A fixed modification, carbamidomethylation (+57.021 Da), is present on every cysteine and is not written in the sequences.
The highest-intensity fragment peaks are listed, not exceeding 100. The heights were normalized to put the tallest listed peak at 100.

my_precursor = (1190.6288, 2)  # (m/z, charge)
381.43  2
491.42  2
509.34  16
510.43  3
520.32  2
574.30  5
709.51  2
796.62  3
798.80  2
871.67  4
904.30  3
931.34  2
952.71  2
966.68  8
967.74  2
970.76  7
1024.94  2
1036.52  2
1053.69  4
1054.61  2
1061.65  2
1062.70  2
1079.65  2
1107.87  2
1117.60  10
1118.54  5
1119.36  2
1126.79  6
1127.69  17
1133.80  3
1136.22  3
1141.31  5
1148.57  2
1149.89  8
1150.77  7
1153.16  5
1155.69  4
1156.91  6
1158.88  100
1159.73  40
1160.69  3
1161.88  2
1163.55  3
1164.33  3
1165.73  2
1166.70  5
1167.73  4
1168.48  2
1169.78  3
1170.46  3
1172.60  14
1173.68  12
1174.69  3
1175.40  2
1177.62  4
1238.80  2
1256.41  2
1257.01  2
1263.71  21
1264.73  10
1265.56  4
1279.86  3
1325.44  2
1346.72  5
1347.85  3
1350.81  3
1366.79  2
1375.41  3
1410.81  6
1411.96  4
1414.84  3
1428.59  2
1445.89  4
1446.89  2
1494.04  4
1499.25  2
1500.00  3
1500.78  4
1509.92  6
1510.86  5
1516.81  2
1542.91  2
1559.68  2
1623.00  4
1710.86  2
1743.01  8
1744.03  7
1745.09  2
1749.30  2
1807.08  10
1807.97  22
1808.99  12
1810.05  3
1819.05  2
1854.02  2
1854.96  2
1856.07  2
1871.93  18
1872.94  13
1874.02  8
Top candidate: KQSTEPSIVM[+15.9949]PSIGLSAEPPAPK
Chance of being right: 0.99
Other possibilities: nothing close
Modifications: oxidation on M10
Precursor error: +3.1 ppm
Backbone bonds with an ion: 12 of 22
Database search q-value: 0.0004
Organism: Mus musculus
Peaks accounted for:
491.42: y5-H2O
509.34: y5
510.43: y5 M+1
574.30: b5
709.51: y7
796.62: y8
871.67: b8
952.71: b9-H2O
966.68: y10
967.74: y10 M+1
970.76: b9
1061.65: y11-H2O
1117.60: b10
1118.54: b10 M+1
1126.79: y22++
1149.89: y12-NH3
1150.77: y12-NH3 M+1
1166.70: y12
1167.73: y12 M+1
1263.71: y13
1264.73: y13 M+1
1410.81: y14
1411.96: y14 M+1
1414.84: b13
1509.92: y15
1510.86: y15 M+1
1623.00: y16
1743.01: b17
1744.03: b17 M+1
1807.08: y18
1854.02: b18-H2O
1871.93: b18
1872.94: b18 M+1

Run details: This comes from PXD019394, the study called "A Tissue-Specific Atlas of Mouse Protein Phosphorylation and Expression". This one is from Mus musculus. Sample conditions: run type: fraction series; material: brain; extract: whole proteome, in-gel tryptic digest; fraction: 2. Enzyme: trypsin. The spectra come from LTQ Orbitrap, and fragmentation was by CID. Fragments were measured at unit resolution, so match them within 0.5 m/z.